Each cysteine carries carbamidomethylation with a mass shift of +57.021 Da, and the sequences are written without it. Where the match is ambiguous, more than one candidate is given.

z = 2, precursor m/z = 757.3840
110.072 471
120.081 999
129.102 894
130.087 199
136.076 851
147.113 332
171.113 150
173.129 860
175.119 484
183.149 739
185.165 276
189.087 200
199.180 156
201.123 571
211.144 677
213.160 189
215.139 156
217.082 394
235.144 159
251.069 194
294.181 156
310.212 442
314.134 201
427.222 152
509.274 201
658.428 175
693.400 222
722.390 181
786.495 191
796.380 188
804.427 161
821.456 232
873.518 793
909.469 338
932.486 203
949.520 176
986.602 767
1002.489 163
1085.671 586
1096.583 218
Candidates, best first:
1. SLSEFQQALNTFK as its M+1 isotope, probability 0.90
Calculated monoisotopic mass: 1511.7620 Da
Measured neutral mass: 1512.753 Da (M+1 peak)
Annotated peaks:
110.072 471 none
120.081 999 imm. F
129.102 894 y1-H2O
130.087 199 y1-NH3
136.076 851 none
147.113 332 y1
171.113 150 none
173.129 860 a2
175.119 484 none
183.149 739 none
185.165 276 none
189.087 200 none
199.180 156 none
201.123 571 b2
211.144 677 none
213.160 189 none
215.139 156 none
217.082 394 none
235.144 159 none
251.069 194 none
294.181 156 y2
310.212 442 none
314.134 201 none
427.222 152 none
509.274 201 y4
658.428 175 none
693.400 222 y6
722.390 181 none
786.495 191 none
796.380 188 none
804.427 161 y7-NH3
821.456 232 y7
873.518 793 none
909.469 338 none
932.486 203 y8-NH3
949.520 176 y8
986.602 767 none
1002.489 163 none
1085.671 586 none
1096.583 218 y9
Probably co-isolated: SEPIVLSQSVAILR/2 at m/z 756.44, with y1 175.119, b2 217.082, b3 314.134, b4 427.222, y6 658.428, y8 873.518, y9 986.602, y10 1085.671

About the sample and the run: The origin of the sample is Pocillopora acuta. The peptides come from proteins digested with trypsin. Instrument used: Q Exactive HF. Fragmentation used: HCD.